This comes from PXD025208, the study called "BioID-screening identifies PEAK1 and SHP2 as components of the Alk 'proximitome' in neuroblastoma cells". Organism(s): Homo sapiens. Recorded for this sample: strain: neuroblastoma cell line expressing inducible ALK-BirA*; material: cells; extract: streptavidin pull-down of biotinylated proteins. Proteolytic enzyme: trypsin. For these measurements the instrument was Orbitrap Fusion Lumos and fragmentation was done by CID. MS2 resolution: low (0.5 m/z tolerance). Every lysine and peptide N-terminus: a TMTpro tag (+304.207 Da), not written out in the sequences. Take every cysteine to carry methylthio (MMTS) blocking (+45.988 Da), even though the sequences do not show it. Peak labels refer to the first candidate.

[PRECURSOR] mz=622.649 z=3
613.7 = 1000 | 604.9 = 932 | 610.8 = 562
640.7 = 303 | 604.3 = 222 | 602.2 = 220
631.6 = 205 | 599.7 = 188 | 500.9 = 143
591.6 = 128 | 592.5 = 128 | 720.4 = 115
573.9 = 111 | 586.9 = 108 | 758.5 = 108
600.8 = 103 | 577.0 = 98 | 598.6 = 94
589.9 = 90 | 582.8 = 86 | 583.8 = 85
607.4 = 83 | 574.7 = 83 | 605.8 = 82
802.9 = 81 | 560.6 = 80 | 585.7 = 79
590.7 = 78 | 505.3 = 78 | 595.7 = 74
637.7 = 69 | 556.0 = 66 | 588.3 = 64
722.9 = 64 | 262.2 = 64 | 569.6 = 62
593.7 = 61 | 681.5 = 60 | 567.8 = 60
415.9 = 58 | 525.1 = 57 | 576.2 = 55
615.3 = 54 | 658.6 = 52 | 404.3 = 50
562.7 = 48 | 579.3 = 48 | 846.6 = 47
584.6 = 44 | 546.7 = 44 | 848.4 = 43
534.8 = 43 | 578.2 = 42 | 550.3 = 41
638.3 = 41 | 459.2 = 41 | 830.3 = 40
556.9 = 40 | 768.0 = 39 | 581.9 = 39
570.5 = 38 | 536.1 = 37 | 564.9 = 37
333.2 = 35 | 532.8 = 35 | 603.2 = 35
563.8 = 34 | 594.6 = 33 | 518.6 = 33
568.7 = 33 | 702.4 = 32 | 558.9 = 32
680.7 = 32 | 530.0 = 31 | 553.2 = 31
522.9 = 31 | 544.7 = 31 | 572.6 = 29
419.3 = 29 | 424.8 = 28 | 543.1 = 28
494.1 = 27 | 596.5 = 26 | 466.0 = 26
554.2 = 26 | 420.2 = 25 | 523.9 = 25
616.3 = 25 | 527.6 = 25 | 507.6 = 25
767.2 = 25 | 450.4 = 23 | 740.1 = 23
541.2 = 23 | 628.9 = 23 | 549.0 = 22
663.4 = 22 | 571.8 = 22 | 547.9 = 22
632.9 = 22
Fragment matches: y2 (262.2); y3 (333.2); y4 (404.3); y5 (505.3); b8²⁺ or y12-H2O²⁺ (573.9); y12²⁺ (582.8); b3 (588.3); b9²⁺ (602.2); y7 (663.4); y8 (720.4); b13-H2O²⁺ (758.5); b14²⁺ (802.9); y9 (848.4)
Best hit: DPANQSTQGASTAASR
Estimated confidence: strong, 90%
Modified residues: only the fixed ones
Molecular formula: C68[13C]7H125N23[15N]2O30
Theoretical neutral mass: 1864.9200 Da
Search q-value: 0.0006
From protein: Rho GTPase-activating protein 31 (ARHGAP31, Q2M1Z3)
Protein positions: 721-736
Residues whose order the peaks leave open: D1-A3, Q5-T7, A10-S11, S15-R16